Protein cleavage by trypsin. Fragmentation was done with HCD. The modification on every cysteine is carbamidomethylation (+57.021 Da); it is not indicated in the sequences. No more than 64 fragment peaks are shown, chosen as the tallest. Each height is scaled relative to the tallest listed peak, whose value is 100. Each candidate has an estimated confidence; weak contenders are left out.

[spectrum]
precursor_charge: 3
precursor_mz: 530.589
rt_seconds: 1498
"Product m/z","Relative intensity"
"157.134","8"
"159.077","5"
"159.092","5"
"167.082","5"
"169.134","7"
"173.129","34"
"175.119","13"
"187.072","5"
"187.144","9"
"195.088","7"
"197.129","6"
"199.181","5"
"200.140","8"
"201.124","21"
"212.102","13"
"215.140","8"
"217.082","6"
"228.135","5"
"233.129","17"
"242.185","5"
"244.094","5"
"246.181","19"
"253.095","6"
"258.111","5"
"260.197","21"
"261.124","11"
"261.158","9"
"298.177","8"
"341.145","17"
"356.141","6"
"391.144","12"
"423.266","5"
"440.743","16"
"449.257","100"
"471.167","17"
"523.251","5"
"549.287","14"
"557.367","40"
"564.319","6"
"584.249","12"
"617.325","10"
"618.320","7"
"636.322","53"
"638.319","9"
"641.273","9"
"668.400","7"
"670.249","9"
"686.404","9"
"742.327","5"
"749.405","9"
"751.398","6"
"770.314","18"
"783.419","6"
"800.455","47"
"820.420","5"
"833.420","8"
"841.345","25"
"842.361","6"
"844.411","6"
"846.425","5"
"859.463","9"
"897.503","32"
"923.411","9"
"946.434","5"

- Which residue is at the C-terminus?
  Lysine (K).

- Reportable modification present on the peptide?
  None.

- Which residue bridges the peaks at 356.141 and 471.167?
  The difference is 115.026, which corresponds to aspartate (D), residue mass 115.027.

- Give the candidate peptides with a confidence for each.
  {"SMHDIGEALSSTDVK": "almost certain"}

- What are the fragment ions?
  246.181 → y2
549.287 → y5
636.322 → y6
749.405 → y7
356.141 → b3
471.167 → b4
584.249 → b5
641.273 → b6
770.314 → b7
841.345 → b8
258.111 → internal GEA
391.144 → internal SSTD

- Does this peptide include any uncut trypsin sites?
  None present.

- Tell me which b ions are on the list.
  b3, b4, b5, b6, b7 and b8.

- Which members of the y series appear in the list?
  y2, y5, y6 and y7.